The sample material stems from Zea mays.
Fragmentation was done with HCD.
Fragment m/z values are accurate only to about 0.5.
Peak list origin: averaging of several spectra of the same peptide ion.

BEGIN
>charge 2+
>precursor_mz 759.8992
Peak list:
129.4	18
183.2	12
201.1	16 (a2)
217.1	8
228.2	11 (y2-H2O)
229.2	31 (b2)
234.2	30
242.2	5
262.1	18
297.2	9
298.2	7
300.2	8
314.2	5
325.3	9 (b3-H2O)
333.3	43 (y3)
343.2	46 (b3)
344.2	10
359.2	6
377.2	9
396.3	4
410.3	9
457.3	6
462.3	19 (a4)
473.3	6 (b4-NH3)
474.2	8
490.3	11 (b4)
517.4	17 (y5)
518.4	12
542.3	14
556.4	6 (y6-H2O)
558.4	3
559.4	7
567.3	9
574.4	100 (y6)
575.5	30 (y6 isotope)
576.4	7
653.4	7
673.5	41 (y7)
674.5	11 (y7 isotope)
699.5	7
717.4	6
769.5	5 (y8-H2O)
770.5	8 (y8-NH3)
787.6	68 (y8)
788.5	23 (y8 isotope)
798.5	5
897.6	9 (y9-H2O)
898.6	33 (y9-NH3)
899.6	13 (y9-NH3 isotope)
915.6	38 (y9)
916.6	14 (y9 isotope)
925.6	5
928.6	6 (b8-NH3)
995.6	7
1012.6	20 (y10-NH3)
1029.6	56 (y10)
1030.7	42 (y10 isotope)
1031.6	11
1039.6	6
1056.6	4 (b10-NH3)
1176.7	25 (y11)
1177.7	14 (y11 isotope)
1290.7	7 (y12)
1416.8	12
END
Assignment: IDNFNQNVGALSVK (very high)
Modifications: none | Monoisotopic mass: 1517.7838 Da | Explained intensity: 73% | Cleavages seen: 9 of 13 | Order taken from the database: I1-D2, A10-L11, S12-K14